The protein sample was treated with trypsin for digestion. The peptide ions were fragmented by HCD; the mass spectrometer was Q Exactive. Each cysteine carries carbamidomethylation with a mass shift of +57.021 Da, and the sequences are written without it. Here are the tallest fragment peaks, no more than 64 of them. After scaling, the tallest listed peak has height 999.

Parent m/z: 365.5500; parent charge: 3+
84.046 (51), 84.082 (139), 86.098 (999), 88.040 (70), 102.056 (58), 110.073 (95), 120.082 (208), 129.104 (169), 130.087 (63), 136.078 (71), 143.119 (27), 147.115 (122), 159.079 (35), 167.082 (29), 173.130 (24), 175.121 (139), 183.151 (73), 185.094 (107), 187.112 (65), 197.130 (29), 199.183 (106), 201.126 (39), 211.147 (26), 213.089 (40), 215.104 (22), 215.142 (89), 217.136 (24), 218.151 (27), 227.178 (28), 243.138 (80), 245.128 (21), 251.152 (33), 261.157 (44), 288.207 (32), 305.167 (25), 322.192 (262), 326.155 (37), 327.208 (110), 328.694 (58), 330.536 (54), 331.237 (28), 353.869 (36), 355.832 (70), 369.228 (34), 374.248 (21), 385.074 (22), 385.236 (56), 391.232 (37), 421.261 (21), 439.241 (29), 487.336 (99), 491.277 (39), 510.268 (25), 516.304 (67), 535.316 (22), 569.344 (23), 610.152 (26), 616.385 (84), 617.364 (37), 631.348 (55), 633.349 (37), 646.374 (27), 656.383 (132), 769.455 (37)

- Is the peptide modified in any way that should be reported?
  The answer is no.

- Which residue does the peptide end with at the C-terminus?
  Lysine, K.

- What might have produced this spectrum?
  DPIISTHLAK
ID confidence: 99%

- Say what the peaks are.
  84.08,K-NH3 immonium
86.10,L/I immonium
88.04,a1
110.07,H immonium
129.10,y1-H2O
130.09,y1-NH3
147.12,y1
183.15,internal PI-CO
185.09,a2
199.18,internal II-CO
201.13,y2-NH3
211.15,internal PI
213.09,b2
218.15,y2
227.18,internal II
251.15,internal HL
322.19,internal HLA
327.21,y9^3
328.69,y6^2
331.24,y3
385.24,y7^2
439.24,b8^2
569.34,y5
656.38,y6
769.46,y7